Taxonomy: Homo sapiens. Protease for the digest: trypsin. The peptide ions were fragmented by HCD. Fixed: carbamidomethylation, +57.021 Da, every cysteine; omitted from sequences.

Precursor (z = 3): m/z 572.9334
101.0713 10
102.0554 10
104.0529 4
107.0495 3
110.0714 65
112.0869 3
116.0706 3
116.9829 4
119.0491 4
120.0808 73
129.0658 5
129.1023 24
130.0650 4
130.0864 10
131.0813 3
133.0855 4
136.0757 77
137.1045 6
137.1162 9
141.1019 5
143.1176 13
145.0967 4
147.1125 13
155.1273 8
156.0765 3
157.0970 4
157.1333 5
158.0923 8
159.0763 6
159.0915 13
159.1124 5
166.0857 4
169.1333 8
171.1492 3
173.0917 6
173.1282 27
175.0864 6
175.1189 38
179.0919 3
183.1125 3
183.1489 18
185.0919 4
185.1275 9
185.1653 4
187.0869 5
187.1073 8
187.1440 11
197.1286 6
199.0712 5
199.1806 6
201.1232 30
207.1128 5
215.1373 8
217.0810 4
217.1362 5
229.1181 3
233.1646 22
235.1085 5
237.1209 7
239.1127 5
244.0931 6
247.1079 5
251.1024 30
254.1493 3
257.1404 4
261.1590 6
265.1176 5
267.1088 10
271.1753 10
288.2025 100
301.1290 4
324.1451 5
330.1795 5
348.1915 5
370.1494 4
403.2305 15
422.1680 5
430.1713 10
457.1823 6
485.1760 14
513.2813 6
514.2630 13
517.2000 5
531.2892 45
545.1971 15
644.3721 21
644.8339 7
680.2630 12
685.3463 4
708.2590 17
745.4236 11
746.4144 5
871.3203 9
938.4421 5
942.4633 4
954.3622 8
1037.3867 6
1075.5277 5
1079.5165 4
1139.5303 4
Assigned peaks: 175.12: y1 +R; 288.20: y2 +L; 403.23: y3 +D; 531.29: y4 +Q; 644.37: y5 +I; 745.42: y6 +T; 545.20: b4; 708.26: b5 +Y; 871.32: b6 +Y; 158.09: y1-NH3; 271.18: y2-NH3; 513.28: y4-H2O; 514.26: y4-NH3; 257.14: y4-H2O^2+; 954.36: b7-H2O; 517.20: a4; 680.26: a5; 187.14: internal TI-CO; 197.13: internal TI-H2O; 201.12: internal DL-CO; 215.14: internal TI; 229.12: internal DL; 237.12: internal YT-CO; 244.09: internal QD; 247.11: internal YT-H2O; 251.10: internal YS; 265.12: internal YT; 301.13: internal HY; 101.07: imm Q; 110.07: imm H; 112.09: imm R-NH3; 136.08: imm Y
Proposed sequence: (+42.01)-DYSHYYTTIQDLR (confidence 99%)
Mods: acetylation on the N-terminus
Molecular formula: C77H109N19O26
Share of listed intensity explained: 54%
Backbone bonds with an ion: 9 of 12
Taxon: Homo sapiens